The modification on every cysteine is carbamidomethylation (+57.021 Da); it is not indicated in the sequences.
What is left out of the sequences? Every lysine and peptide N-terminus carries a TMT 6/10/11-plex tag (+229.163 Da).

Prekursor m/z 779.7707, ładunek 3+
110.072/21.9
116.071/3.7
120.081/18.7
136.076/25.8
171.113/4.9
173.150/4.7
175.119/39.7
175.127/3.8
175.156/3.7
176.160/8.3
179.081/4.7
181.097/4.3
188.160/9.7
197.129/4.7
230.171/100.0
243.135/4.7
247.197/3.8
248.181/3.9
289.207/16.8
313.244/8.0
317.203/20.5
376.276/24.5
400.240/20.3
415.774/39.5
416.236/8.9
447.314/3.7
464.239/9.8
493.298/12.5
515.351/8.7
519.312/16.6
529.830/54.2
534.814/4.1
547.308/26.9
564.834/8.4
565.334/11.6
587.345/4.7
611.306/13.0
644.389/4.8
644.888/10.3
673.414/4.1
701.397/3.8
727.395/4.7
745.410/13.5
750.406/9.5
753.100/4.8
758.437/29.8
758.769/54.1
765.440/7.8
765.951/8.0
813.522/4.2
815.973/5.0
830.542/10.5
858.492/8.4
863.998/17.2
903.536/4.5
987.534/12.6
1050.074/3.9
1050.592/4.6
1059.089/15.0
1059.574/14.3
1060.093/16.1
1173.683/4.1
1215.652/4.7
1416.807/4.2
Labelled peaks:
| m/z | ion |
|---|---|
| 120.08 | Imm-F |
| 175.12 | y1 |
| 230.17 | tag ion |
| 289.21 | a1 |
| 317.20 | b1 |
| 400.24 | b2-CH4SO |
| 415.77 | y5^2 |
| 464.24 | b2 |
| 515.35 | y2-NH3 |
| 529.83 | y7^2 |
| 547.31 | b3-CH4SO |
| 587.35 | y8^2 |
| 611.31 | b3 |
| 745.41 | b5-CH4SO |
| 758.44 | parent-CH4SO^3 |
| 758.77 | parent-CH4SO^3 M+1 |
| 813.52 | y5-NH3 |
| 830.54 | y5 |
| 858.49 | b6-CH4SO |
| 864.00 | y13^2 |
| 987.53 | b7-CH4SO |
| 1173.68 | y8 |
| 1215.65 | b9-CH4SO |
Best hit: SM[Oxidation]FPTLEIDVEGQLKR, probability 60%; another sequence or form, probability 40%
Measured neutral mass: 2336.290 Da

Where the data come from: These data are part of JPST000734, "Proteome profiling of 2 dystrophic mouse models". Sampled organism(s): Mus musculus. Experimental condition: strain: C57BL/6 background; material: tibialis anterior muscle; health: mixed: healthy and Duchenne muscular dystrophy models; time: 16 weeks of age; multiplexed genotypes: wild type, mdx, mdx52 (3 mice each); fraction: IEF fraction 70. Proteins were cut into peptides with trypsin. Note that the data were acquired on Q Exactive with HCD fragmentation.